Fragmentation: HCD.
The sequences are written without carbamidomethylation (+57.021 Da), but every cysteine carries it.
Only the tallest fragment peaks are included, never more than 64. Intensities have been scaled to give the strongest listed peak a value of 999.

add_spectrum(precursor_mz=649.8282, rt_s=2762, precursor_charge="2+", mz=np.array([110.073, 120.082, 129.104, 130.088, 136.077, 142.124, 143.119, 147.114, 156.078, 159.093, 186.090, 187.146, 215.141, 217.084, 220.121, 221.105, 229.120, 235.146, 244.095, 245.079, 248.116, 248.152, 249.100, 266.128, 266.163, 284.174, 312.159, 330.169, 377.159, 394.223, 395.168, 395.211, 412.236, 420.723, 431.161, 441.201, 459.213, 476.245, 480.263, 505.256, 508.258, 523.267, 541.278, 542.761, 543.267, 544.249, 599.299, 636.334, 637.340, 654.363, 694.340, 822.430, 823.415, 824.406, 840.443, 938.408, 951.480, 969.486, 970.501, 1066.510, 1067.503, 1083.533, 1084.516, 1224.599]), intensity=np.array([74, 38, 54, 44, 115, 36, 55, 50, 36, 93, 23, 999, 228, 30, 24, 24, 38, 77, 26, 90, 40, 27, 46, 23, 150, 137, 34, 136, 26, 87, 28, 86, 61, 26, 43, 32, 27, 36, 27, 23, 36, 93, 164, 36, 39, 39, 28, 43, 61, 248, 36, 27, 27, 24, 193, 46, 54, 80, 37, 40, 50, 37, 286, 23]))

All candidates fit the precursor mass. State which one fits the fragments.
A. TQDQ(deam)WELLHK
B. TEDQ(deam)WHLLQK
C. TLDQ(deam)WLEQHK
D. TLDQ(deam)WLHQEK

Choice C, TLDQ(deam)WLEQHK.

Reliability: high
What each peak is: 147.114 [y1], 284.174 [y2], 412.236 [y3], 541.278 [y4], 654.363 [y5], 840.443 [y6], 420.723 [y6²⁺], 969.486 [y7], 1084.516 [y8], 542.761 [y8²⁺], 599.299 [y9²⁺], 215.141 [b2], 330.169 [b3], 459.213 [b4], 129.104 [y1-H2O], 130.088 [y1-NH3], 266.163 [y2-H2O], 394.223 [y3-H2O], 395.211 [y3-NH3], 523.267 [y4-H2O], 637.340 [y5-NH3], 822.430 [y6-H2O], 823.415 [y6-NH3], 951.480 [y7-H2O], 476.245 [y7-H2O²⁺], 1066.510 [y8-H2O], 312.159 [b3-H2O], 441.201 [b4-H2O], 187.146 [a2], 217.084 [int(DQ(deam)-CO)], 229.120 [int(LD)], 245.079 [int(DQ(deam))], 266.128 [int(QH)], 377.159 [int(EQH-H2O)], 395.168 [int(EQH)], 431.161 [int(DQ(deam)W)], 508.258 [int(LEQH)], 544.249 [int(LDQ(deam)W)], 110.073 [imm(H)], 159.093 [imm(W)], 543.267 [y8²⁺+i]